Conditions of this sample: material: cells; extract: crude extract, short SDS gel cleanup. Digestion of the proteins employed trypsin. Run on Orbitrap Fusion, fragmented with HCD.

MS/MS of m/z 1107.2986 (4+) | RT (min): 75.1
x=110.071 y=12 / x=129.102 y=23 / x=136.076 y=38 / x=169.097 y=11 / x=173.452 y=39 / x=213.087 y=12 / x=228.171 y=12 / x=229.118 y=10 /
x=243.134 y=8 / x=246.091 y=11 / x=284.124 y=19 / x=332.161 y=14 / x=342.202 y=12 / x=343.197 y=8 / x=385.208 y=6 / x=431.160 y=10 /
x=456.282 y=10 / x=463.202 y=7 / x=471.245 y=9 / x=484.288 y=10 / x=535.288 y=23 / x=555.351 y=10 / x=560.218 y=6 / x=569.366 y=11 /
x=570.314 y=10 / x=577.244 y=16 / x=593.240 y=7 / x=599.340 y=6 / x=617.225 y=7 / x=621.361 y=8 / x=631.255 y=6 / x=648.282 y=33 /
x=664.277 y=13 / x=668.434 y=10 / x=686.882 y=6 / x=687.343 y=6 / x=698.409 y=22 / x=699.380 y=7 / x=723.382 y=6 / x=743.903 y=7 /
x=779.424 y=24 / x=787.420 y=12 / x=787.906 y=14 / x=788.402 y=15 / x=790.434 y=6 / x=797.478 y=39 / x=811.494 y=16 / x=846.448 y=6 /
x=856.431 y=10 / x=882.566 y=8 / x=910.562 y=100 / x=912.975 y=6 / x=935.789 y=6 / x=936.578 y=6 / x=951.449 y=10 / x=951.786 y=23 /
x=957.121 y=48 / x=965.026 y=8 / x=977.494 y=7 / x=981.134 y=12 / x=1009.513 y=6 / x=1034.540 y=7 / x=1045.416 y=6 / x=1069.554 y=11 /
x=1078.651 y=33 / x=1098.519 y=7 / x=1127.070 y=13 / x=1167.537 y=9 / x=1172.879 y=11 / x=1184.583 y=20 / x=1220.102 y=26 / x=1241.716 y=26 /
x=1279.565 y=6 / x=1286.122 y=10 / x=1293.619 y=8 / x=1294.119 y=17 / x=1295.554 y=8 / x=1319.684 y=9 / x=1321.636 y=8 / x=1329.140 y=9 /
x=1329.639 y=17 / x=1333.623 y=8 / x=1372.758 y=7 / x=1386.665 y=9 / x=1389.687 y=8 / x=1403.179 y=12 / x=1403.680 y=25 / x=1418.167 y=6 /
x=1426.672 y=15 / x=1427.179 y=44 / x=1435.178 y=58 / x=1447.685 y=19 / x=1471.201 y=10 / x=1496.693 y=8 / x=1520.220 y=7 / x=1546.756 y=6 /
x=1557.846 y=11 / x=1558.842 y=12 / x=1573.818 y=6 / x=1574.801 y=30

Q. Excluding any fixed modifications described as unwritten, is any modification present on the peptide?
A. Reportable modification: yes; oxidation on M18.

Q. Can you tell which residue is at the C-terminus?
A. Lysine (K)

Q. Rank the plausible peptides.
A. VKVELEVLPAYMNAPDAM[Oxidation]ADDAIEIHPGTPNVYFTNHISK
Match probability: 99%

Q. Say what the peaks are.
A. y4 at 484.288, y6 at 699.380, y7 at 846.448, y8 at 1009.513, y11 at 1319.684, y14 at 1574.801, y14++ at 787.906, y15++ at 856.431, y16++ at 912.975, y17++ at 977.494, y19++ at 1069.554, y20++ at 1127.070, y21++ at 1184.583, y22++ at 1220.102, y23++ at 1293.619, y24++ at 1329.140, y26++ at 1435.178, y26+++ at 957.121, y32+++ at 1172.879, b2 at 228.171, b4 at 456.282, b5 at 569.366, b6 at 698.409, b7 at 797.478, b8 at 910.562, b10 at 1078.651, b11 at 1241.716, b11++ at 621.361, b12 at 1372.758, b12++ at 686.882, b13++ at 743.903, b14 at 1557.846, b14++ at 779.424, y1-H2O at 129.102, y26-CH4SO++ at 1403.179, a8 at 882.566, internal PA at 169.097, internal PD at 213.087, internal VE at 229.118, internal EL at 243.134, internal MN at 246.091, internal APD at 284.124, internal PAY at 332.161, internal VEL at 342.202, internal PDAM[Oxidation] at 431.160, internal PAYM at 463.202, internal VELE at 471.245, internal PAYMN at 577.244, internal PDAM[Oxidation]AD at 617.225, internal PAYMNA at 648.282, H immonium at 110.071, Y immonium at 136.076, y14++ M+1 at 788.402, y23++ M+1 at 1294.119, y24++ M+1 at 1329.639, y26-CH4SO++ M+1 at 1403.680, b14 M+1 at 1558.842

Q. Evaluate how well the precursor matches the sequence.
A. The calculated m/z equals 1107.2988; accordingly, the error equals -0.2 ppm.

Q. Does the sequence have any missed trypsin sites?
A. Count: 1. Location: after K2.